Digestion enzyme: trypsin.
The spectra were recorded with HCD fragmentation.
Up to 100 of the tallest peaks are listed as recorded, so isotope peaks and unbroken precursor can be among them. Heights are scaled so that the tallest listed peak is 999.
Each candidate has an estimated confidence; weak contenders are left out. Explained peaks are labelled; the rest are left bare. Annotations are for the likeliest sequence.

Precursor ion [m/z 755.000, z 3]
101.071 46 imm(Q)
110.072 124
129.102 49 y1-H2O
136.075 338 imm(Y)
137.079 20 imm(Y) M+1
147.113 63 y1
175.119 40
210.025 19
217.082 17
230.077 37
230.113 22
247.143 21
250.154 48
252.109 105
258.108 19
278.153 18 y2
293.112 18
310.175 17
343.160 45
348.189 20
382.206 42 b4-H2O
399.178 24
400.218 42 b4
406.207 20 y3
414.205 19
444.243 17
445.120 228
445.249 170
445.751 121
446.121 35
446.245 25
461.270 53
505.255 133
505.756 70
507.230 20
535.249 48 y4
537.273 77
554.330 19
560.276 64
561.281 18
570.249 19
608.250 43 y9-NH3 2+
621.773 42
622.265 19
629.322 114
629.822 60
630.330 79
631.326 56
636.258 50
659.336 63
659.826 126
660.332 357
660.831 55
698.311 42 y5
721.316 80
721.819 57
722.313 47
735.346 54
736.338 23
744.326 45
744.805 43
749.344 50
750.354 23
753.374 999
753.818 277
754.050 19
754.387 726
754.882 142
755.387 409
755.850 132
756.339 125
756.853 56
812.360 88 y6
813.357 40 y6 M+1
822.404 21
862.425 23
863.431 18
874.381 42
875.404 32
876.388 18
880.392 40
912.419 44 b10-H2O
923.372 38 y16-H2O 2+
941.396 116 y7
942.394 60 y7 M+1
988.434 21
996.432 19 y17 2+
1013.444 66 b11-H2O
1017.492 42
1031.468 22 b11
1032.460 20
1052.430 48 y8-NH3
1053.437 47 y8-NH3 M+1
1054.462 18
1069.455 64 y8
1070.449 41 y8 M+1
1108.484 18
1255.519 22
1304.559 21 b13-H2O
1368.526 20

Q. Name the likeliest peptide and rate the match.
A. LGTQPDSGSSTYQENYEQMK
Assignment confidence: 99%

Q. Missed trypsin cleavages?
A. Missed sites: 0.

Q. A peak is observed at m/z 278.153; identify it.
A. The peak at m/z 278.153 is the ion y2, which here means the last 2 residues (MK), charge 1+.